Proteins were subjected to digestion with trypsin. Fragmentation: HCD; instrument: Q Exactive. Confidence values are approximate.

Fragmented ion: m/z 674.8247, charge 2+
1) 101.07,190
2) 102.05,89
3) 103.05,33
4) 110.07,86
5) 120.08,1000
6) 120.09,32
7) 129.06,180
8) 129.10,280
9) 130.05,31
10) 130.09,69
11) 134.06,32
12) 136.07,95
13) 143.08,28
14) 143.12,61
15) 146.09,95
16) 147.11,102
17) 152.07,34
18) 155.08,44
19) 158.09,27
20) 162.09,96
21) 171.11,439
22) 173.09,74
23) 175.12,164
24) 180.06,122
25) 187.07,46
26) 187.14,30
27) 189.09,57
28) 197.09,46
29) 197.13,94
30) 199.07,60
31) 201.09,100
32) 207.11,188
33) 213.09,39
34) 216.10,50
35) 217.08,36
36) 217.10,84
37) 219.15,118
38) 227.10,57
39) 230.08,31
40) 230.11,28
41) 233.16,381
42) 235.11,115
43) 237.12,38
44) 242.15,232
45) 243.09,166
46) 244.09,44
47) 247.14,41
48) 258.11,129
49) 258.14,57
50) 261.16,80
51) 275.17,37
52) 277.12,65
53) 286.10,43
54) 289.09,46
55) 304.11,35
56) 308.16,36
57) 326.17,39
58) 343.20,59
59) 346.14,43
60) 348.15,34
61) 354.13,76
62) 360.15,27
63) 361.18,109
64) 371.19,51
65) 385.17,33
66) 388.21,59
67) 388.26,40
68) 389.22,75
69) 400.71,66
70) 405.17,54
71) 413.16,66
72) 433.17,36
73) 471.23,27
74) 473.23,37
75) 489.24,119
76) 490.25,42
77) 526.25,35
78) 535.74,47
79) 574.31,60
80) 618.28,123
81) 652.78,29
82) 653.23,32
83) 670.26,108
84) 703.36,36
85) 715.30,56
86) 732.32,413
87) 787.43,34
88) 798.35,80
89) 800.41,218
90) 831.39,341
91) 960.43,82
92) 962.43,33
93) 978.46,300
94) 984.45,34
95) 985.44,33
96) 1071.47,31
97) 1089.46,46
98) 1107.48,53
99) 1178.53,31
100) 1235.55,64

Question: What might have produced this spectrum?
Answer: LGAEFVNEQGER
Confidence in the match: 0.99

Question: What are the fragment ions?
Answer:
| m/z | ion |
|---|---|
| 101.07 | Imm-Q |
| 102.05 | Imm-E |
| 120.08 | Imm-F |
| 143.12 | a2 |
| 158.09 | y1-NH3 |
| 171.11 | b2 |
| 175.12 | y1 |
| 242.15 | b3 |
| 258.11 | internal GAE |
| 343.20 | a4 |
| 348.15 | internal AEF |
| 361.18 | y3 |
| 371.19 | b4 |
| 405.17 | internal GAEF |
| 471.23 | y4-H2O |
| 489.24 | y4 |
| 618.28 | y5 |
| 715.30 | y6-NH3 |
| 732.32 | y6 |
| 831.39 | y7 |
| 978.46 | y8 |
| 1178.53 | y10 |
| 1235.55 | y11 |

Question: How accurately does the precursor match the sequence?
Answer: That is an error of -5.2 ppm, since the calculated m/z is 674.8282.

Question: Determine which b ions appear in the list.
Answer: b2, b3 and b4.

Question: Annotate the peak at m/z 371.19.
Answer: The signal at m/z 371.19 corresponds to b4, namely the first 4 residues (LGAE), charge 1+.

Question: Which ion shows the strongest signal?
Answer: m/z 120.08 is labelled Imm-F, which refers to the immonium ion of phenylalanine.